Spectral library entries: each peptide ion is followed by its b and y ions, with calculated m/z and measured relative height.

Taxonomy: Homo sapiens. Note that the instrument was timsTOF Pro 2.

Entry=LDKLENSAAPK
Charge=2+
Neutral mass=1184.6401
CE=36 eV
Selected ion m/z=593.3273
│ m/z (Th) │ RA │ label │
│ 244.1656 │ 55 │ y2 │
│ 315.2027 │ 22 │ y3 │
│ 357.2133 │ 27 │ b3 │
│ 386.2398 │ 44 │ y4 │
│ 470.2973 │ 32 │ b4 │
│ 473.2718 │ 34 │ y5 │
│ 587.3148 │ 53 │ y6 │
│ 599.3399 │ 5 │ b5 │
│ 713.3828 │ 24 │ b6 │
│ 716.3574 │ 100 │ y7 │
│ 829.4414 │ 27 │ y8 │
│ 871.4520 │ 32 │ b8 │
│ 942.4891 │ 46 │ b9 │
│ 957.5364 │ 50 │ y9 │
│ 1072.5634 │ 36 │ y10 │

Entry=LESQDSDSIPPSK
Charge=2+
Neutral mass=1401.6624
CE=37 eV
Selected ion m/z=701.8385
│ m/z (Th) │ RA │ label │
│ 243.1339 │ 54 │ b2 │
│ 331.1976 │ 54 │ y3 │
│ 428.2504 │ 100 │ y4 │
│ 573.2515 │ 37 │ b5 │
│ 628.3665 │ 43 │ y6 │
│ 743.3934 │ 33 │ y7 │
│ 775.3104 │ 47 │ b7 │
│ 830.4254 │ 22 │ y8 │
│ 862.3425 │ 17 │ b8 │
│ 945.4524 │ 39 │ y9 │
│ 975.4266 │ 33 │ b9 │
│ 1073.5110 │ 36 │ y10 │
│ 1160.5430 │ 37 │ y11 │
│ 1289.5856 │ 39 │ y12 │

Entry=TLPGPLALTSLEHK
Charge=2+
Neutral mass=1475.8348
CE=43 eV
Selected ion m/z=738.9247
│ m/z (Th) │ RA │ label │
│ 215.1390 │ 42 │ b2 │
│ 284.1717 │ 33 │ y2 │
│ 369.2133 │ 38 │ b4 │
│ 413.2143 │ 32 │ y3 │
│ 526.2984 │ 18 │ y4 │
│ 613.3304 │ 32 │ y5 │
│ 650.3872 │ 23 │ b7 │
│ 714.3781 │ 69 │ y6 │
│ 827.4622 │ 23 │ y7 │
│ 898.4993 │ 100 │ y8 │
│ 951.5510 │ 19 │ b10 │
│ 1011.5833 │ 36 │ y9 │
│ 1108.6361 │ 20 │ y10 │
│ 1165.6576 │ 28 │ y11 │
│ 1262.7103 │ 26 │ y12 │